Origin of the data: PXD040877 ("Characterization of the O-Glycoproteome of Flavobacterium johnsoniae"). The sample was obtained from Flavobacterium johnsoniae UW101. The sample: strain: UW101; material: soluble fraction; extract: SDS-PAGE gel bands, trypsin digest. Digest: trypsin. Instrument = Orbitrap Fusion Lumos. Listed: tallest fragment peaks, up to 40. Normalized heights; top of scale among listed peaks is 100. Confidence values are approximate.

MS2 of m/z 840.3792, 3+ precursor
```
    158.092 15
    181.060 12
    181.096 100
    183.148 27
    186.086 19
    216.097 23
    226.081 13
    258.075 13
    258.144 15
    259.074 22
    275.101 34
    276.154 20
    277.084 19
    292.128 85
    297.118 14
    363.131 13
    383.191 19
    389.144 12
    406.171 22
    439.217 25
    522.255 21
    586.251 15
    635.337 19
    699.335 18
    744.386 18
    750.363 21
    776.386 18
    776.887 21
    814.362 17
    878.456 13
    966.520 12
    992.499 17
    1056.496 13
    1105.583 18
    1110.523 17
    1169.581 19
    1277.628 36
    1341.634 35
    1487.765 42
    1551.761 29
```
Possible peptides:
1) YQNASQM(ox)EPIGDLNKDLM(ox)YEK: firm, 99%
PTMs: oxidation on M7 and oxidation on M18; Formula: C107H167N27O39S2; Calculated mass: 2518.1356 Da; Mass error: -7.9 ppm; Explained intensity: 78%; Cleavages seen: 11 of 20; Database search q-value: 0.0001; Protein: Esterase (Fjoh_0827, A5FLR2); Residues the ladder does not order: Y1-Q2, A4-E8, P9-I10, G11-D12, N14-K15, E20-K21
Assignments:
- 276.154: y2+
- 439.217: y3+
- 586.251: y4+
- 699.335: y5+
- 814.362: y6+
- 1056.496: y8+
- 1169.581: y9+
- 1341.634: y11+
- 1551.761: y13+
- 776.386: y13++
- 292.128: b2+
- 406.171: b3+
- 258.144: y2-H2O+
- 522.255: y4-CH4SO+
- 635.337: y5-CH4SO+
- 750.363: y6-CH4SO+
- 878.456: y7-CH4SO+
- 992.499: y8-CH4SO+
- 1105.583: y9-CH4SO+
- 1277.628: y11-CH4SO+
- 1487.765: y13-CH4SO+
- 744.386: y13-CH4SO++
- 275.101: b2-NH3+
- 389.144: b3-NH3+
- 158.092: int NA-CO
- 186.086: int NA
- 216.097: int SQ
- 259.074: int M(ox)E-H2O
- 277.084: int M(ox)E
- 363.131: int SQM(ox)
- 383.191: int PIGD
- 776.887: y13++ isotope